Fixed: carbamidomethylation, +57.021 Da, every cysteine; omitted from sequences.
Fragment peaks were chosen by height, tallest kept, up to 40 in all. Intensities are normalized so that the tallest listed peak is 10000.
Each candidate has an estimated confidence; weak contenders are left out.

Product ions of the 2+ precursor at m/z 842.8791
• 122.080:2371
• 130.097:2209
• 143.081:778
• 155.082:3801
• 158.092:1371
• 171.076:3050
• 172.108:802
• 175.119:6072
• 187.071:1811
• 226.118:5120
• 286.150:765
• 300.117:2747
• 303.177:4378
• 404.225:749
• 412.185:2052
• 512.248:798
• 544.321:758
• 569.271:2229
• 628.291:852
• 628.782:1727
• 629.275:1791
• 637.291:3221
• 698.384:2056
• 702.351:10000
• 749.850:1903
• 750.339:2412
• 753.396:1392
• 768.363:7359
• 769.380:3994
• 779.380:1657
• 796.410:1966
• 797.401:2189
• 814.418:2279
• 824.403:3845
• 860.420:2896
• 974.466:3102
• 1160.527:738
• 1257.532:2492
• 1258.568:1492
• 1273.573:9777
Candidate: GEPGAP(+15.99)GENGTP(+15.99)GQTGAR 0.75
Identified fragments:
| m/z | ion |
|---|---|
| 702.351 | y7 |
| 1273.573 | y13 |
| 175.119 | y1 |
| 226.118 | int. PGA |
| 303.177 | y3 |
| 155.082 | int. PG |
| 637.291 | y13++ |
| 974.466 | y10 |
| 171.076 | int. P(+15.99)G |
| 860.420 | y9 |
| 300.117 | int. P(+15.99)GE |
| 412.185 | b5 |
| 749.850 | y16++ |
| 187.071 | b2 |
| 628.782 | y13-NH3++ |
| 158.092 | y1-NH3 |
| 628.291 | y13-H2O++ |
| 143.081 | int. P(+15.99)G-CO |
| 286.150 | y3-NH3 |
| 404.225 | y4 |
| 1160.527 | y12 |

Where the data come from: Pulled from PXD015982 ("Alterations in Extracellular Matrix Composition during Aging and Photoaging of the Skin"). The sample originates from Homo sapiens. Cryo-milled skin was extracted step-wise into a cellular fraction (NaCl/CHAPS), a soluble ECM fraction (chaotrope) and an insoluble ECM fraction (CNBr digest). Each fraction was digested by FASP with trypsin and analysed by nanoLC C18 120-min gradient on an LTQ Orbitrap Velos with top-20 CID. Conditions of this sample: material: skin, forearm (sun-exposed); extract: insoluble ECM fraction (CNBr digest). Proteins were digested with trypsin. Fragmentation by HCD; spectra measured on LTQ Orbitrap Velos.